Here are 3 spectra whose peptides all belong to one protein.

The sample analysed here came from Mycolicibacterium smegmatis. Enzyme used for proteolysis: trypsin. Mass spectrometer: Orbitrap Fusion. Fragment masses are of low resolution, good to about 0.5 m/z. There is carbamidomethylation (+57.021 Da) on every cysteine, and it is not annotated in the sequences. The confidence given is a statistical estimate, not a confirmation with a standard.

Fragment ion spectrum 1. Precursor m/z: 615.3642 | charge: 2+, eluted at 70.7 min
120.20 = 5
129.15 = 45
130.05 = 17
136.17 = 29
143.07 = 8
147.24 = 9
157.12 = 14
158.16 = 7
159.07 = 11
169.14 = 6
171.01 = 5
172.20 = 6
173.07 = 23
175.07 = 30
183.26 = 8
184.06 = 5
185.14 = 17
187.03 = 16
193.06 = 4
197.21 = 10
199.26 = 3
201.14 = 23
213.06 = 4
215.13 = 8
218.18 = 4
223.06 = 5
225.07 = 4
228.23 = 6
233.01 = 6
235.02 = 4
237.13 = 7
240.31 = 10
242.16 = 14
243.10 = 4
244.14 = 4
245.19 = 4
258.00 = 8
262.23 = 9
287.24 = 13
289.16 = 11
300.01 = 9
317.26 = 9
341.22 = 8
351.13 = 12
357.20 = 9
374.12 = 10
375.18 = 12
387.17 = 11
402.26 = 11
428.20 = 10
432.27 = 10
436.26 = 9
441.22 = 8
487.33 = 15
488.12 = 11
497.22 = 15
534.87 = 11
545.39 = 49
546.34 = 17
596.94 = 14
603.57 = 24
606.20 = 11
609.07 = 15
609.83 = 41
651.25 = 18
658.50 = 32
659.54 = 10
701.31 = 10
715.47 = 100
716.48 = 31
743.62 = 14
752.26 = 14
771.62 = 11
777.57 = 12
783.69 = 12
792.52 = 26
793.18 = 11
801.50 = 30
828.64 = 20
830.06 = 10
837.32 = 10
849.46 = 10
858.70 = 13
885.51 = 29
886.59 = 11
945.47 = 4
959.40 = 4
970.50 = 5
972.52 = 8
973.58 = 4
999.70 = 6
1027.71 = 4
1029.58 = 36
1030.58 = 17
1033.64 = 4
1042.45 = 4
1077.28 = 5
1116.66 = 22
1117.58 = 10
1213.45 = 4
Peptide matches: {"LSGSGIGIGILSR": "almost certain, 99%"}
Peak assignments:
| m/z | ion |
|---|---|
| 157.12 | y1-H2O |
| 173.07 | a2 |
| 175.07 | y1 |
| 183.26 | b2-H2O |
| 201.14 | b2 |
| 244.14 | y2-H2O |
| 245.19 | y2-NH3 |
| 262.23 | y2 |
| 317.26 | a4 |
| 357.20 | y3-H2O |
| 375.18 | y3 |
| 402.26 | b5 |
| 497.22 | b6-H2O |
| 545.39 | y5 |
| 546.34 | y5 iso1 |
| 658.50 | y6 |
| 659.54 | y6 iso1 |
| 715.47 | y7 |
| 716.48 | y7 iso1 |
| 828.64 | y8 |
| 885.51 | y9 |
| 886.59 | y9 iso1 |
| 972.52 | y10 |
| 973.58 | y10 iso1 |
| 1027.71 | a12 |
| 1029.58 | y11 |
| 1030.58 | y11 iso1 |
| 1116.66 | y12 |
| 1117.58 | y12 iso1 |

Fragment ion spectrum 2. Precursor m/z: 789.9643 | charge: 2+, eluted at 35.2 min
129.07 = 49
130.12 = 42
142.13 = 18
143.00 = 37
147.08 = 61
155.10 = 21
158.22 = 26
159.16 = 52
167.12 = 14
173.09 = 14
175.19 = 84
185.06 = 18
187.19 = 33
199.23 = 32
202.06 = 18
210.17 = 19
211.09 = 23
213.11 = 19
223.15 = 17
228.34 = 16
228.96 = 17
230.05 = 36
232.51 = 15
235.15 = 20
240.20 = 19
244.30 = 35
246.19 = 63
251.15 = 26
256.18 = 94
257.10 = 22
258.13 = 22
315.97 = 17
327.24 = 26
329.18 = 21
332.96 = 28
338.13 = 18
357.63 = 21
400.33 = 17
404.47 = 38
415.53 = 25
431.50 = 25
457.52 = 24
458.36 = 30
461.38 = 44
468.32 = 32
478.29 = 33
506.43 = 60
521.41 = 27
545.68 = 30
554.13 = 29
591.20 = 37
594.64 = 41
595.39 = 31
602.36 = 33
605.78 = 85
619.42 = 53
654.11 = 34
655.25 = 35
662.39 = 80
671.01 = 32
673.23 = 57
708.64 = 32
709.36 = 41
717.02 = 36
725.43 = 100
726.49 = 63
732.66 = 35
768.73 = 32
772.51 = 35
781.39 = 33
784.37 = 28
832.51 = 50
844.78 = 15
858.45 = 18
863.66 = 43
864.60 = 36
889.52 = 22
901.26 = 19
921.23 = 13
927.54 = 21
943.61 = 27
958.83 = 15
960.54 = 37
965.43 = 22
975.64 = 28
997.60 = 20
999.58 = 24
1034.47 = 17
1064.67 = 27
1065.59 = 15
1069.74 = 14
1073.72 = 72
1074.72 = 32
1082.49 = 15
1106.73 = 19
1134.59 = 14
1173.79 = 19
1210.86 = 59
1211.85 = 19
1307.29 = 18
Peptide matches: {"AALLHLKETEQVVK": "almost certain, 99%"}
Peak assignments:
| m/z | ion |
|---|---|
| 129.07 | y1-H2O |
| 143.00 | b2 |
| 147.08 | y1 |
| 228.34 | a3 or y2-H2O |
| 246.19 | y2 |
| 256.18 | b3 |
| 327.24 | y3-H2O |
| 506.43 | b5 |
| 602.36 | y5 |
| 605.78 | y10++ |
| 619.42 | b6 |
| 662.39 | y11++ |
| 781.39 | parent-H2O++ |
| 832.51 | y7 |
| 858.45 | b8-H2O |
| 943.61 | y8-NH3 |
| 960.54 | y8 |
| 1073.72 | y9 |
| 1074.72 | y9 iso1 |
| 1106.73 | b10 |
| 1210.86 | y10 |
| 1211.85 | y10 iso1 |

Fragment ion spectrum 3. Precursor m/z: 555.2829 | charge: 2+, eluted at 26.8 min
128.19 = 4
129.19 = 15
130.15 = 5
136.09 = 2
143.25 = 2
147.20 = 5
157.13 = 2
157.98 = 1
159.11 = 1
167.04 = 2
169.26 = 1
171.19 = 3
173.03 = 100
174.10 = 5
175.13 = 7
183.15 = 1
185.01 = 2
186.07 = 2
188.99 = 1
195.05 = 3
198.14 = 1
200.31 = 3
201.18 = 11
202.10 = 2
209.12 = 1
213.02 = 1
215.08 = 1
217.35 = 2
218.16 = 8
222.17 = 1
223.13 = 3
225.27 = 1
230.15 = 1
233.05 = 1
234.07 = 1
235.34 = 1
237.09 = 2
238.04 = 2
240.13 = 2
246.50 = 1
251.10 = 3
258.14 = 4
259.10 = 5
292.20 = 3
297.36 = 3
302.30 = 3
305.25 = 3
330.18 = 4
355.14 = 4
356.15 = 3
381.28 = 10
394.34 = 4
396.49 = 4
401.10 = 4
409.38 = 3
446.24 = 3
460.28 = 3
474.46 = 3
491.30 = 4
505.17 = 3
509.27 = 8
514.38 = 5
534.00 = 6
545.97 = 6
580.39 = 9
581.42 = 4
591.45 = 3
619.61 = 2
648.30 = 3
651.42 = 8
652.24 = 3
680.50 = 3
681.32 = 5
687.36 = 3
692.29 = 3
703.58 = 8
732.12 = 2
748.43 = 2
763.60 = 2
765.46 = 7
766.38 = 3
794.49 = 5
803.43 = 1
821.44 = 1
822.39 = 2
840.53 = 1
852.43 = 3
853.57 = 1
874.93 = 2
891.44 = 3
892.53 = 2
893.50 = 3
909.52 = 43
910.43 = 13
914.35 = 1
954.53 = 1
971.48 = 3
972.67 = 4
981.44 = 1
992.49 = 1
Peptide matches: {"SIGSNAAQYAK": "almost certain, 99%"}
Peak assignments:
| m/z | ion |
|---|---|
| 129.19 | y1-H2O |
| 136.09 | immonium Y |
| 147.20 | y1 |
| 173.03 | a2 |
| 201.18 | b2 |
| 218.16 | y2 |
| 258.14 | b3 |
| 381.28 | y3 |
| 491.30 | y4-H2O |
| 509.27 | y4 |
| 580.39 | y5 |
| 581.42 | y5 iso1 |
| 651.42 | y6 |
| 652.24 | y6 iso1 |
| 765.46 | y7 |
| 766.38 | y7 iso1 |
| 852.43 | y8 |
| 853.57 | y8 iso1 |
| 891.44 | y9-H2O |
| 909.52 | y9 |
| 910.43 | y9 iso1 |

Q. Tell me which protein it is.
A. Propanediol utilization: dehydratase, medium subunit (MSMEG_1548, A0QSP2).

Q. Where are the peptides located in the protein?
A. LSGSGIGIGILSR (91-103), SIGSNAAQYAK (135-145), AALLHLKETEQVVK (168-181).

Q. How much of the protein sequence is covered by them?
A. 38 of 200 residues, which is 19%.